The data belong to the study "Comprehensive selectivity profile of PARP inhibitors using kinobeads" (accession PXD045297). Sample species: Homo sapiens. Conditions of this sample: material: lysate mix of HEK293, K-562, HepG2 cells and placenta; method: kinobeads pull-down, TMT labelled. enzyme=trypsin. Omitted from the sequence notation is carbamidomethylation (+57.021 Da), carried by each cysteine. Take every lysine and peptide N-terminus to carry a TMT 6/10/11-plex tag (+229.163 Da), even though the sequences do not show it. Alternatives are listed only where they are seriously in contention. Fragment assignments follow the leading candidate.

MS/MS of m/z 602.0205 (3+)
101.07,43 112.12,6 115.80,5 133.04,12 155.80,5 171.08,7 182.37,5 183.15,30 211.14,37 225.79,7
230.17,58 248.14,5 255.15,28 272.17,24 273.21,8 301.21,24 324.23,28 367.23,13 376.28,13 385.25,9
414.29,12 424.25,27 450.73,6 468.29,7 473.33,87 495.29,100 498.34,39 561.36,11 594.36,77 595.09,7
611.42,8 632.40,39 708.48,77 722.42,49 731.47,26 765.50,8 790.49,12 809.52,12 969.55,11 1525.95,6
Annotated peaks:
y(2) +PR 272.17
y(3) +L 385.25
y(4) +L 498.34
y(5) +L 611.42
y(6) +P 708.48
y(7) +T 809.52
y(8) +C 969.55
b(1) +H 367.23
b(2) +G 424.25
b(3) +A 495.29
b(3)++ 248.14
b(4) +V 594.36
b(5) +Q 722.42
y(2)-NH3 255.15
PL-CO internal 183.15
PL internal 211.14
PLL internal 324.23
imm. Q 101.07
imm. C(cam) 133.04
tag ion 230.17
Proposed sequence: HGAVQLCTPLLLPR
Probability: 99%
Mods: only the fixed ones | Elemental formula: C78[13C]4H139N22[15N]O20S | Precursor mass error: +0.3 ppm | Explained intensity: 69% | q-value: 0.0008 | Organism: Homo sapiens | Observed mass: 1803.040 Da